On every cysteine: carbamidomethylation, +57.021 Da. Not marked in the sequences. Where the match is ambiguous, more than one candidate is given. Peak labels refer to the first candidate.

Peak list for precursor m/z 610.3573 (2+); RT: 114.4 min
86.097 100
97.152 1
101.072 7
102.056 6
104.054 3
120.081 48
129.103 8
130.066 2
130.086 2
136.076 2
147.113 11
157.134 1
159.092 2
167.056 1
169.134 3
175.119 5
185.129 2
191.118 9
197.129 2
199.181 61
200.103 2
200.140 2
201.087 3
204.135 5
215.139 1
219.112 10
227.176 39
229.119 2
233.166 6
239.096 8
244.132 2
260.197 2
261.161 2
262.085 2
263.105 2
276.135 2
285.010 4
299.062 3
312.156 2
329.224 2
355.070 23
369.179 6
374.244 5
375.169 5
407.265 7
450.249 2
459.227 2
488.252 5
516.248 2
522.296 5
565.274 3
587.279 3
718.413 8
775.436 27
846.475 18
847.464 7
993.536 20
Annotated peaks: y1 at 147.113, y2 at 260.197, y3 at 407.265, y4 at 522.296, y6 at 718.413, y7 at 775.436, y8 at 846.475, y9 at 993.536, b2 at 227.176, b3 at 374.244, y1-H2O at 129.103, y1-NH3 at 130.086, a2 at 199.181, internal-PV-CO at 169.134, internal-FA-CO at 191.118, internal-PV at 197.129, internal-FA at 219.112, internal-LF-CO at 233.166, internal-LF at 261.161, internal-DF at 263.105, internal-FAG at 276.135, internal-PVD at 312.156, internal-GPVD at 369.179, internal-PVDF at 459.227, Imm-L/I at 86.097, Imm-F at 120.081
Peptide candidates:
- LLFAGPVDFLK | very strong, 99%
Theoretical neutral mass: 1218.7012 Da
Precursor error: -1.0 ppm
Share of listed intensity explained: 77%
Backbone bonds with an ion: 8 of 10
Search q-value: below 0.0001
Species: Paracoccus denitrificans
Precursor neutral mass: 1218.700 Da

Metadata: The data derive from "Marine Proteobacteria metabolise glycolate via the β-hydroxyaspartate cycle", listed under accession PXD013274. Sample from Paracoccus denitrificans PD1222. Conditions of this sample: strain: PD1222; material: cells; time: mid-exponential phase; extract: SDS lysate, tryptic peptides (SP3). Digestion enzyme: trypsin. Note that the instrument was Q Exactive.